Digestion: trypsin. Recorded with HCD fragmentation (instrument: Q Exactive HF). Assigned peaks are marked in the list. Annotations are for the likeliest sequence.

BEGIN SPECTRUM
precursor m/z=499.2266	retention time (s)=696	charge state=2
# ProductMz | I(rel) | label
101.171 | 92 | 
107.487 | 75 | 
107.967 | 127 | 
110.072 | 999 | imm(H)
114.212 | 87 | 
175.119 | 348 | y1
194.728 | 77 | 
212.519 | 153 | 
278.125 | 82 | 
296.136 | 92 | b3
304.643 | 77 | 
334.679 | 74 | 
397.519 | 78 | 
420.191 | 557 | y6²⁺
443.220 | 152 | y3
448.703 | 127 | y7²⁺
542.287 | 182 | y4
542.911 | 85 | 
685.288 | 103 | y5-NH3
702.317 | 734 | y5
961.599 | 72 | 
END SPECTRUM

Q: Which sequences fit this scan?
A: TGHC[Carbamidomethyl]VHMR (very high)

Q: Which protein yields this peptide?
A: Heterogeneous nuclear ribonucleoprotein H (HNRNPH1, P31943), residues 287 to 294 (other genes whose proteins hold it: 2).

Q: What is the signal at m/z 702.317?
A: The m/z 702.317 peak is y5, meaning the last 5 residues (CVHMR), charge 1+.

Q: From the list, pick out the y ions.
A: y1, y3, y4, y5, y6 and y7.